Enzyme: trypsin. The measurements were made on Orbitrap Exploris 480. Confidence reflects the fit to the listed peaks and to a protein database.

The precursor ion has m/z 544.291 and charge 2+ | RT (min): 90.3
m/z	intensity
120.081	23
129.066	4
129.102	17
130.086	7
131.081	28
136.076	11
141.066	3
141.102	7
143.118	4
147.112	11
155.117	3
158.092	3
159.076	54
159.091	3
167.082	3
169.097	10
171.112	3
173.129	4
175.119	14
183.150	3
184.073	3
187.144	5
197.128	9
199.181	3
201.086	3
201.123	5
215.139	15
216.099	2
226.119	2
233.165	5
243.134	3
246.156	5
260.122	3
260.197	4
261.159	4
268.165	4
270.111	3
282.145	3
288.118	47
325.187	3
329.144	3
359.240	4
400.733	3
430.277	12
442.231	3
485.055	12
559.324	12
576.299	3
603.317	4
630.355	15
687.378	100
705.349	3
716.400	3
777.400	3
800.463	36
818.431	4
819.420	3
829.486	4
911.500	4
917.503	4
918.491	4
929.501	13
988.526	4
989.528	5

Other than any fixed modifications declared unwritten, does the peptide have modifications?
No modifications to list.

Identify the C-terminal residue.
Arginine, R.

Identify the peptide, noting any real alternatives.
SAEIGAEALAR - almost certain, 99%

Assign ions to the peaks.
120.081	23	n/a
129.066	4	int. GA
129.102	17	n/a
130.086	7	n/a
131.081	28	a2
136.076	11	n/a
141.066	3	b2-H2O
141.102	7	n/a
143.118	4	int. IG-CO
147.112	11	n/a
155.117	3	n/a
158.092	3	y1-NH3
159.076	54	b2
159.091	3	n/a
167.082	3	n/a
169.097	10	n/a
171.112	3	int. IG
173.129	4	n/a
175.119	14	y1
183.150	3	n/a
184.073	3	n/a
187.144	5	n/a
197.128	9	n/a
199.181	3	n/a
201.086	3	int. AE
201.123	5	n/a
215.139	15	int. EI-CO
216.099	2	n/a
226.119	2	n/a
233.165	5	n/a
243.134	3	int. EI
246.156	5	y2
260.122	3	a3
260.197	4	n/a
261.159	4	n/a
268.165	4	n/a
270.111	3	b3-H2O
282.145	3	n/a
288.118	47	b3
325.187	3	n/a
329.144	3	int. GAEA
359.240	4	y3
400.733	3	y8 2+
430.277	12	y4
442.231	3	n/a
485.055	12	n/a
559.324	12	y5
576.299	3	n/a
603.317	4	n/a
630.355	15	y6
687.378	100	y7
705.349	3	n/a
716.400	3	n/a
777.400	3	n/a
800.463	36	y8
818.431	4	n/a
819.420	3	n/a
829.486	4	n/a
911.500	4	y9-H2O
917.503	4	n/a
918.491	4	n/a
929.501	13	y9
988.526	4	n/a
989.528	5	n/a